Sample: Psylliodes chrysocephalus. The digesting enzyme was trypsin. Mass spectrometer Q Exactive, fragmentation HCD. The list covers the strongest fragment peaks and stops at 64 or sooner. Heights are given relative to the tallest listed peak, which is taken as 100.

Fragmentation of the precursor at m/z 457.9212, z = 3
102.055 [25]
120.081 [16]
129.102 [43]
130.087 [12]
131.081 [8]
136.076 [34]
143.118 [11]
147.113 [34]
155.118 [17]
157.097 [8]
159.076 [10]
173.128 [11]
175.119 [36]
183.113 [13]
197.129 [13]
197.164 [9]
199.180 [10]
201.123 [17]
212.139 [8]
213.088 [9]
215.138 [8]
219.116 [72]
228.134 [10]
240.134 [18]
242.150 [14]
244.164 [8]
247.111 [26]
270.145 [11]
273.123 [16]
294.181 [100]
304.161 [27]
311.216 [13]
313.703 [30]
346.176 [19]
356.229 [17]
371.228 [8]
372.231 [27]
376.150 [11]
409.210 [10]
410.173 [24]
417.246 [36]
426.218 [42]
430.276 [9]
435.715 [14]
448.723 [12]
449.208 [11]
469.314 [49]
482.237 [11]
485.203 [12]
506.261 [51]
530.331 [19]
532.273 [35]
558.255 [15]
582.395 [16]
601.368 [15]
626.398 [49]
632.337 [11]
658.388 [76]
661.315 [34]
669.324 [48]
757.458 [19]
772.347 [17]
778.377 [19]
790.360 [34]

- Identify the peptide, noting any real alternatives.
  #1 KVQLIEEDLER, high, 99%

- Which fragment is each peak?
  175.119 y1 +R, 304.161 y2 +E, 417.246 y3 +L, 532.273 y4 +D, 661.315 y5 +E, 790.360 y6 +E, 356.229 b3 +KVQ, 469.314 b4 +L, 582.395 b5 +I, 772.347 y6-H2O, 102.055 immonium E
Apparently also in the isolation window: M[+15.9949]VYPDFK (2+, m/z 458.22): 147.113 y1, 247.111 b2, 294.181 y2, 409.210 y3, 410.173 b3, 506.261 y4, 669.324 y5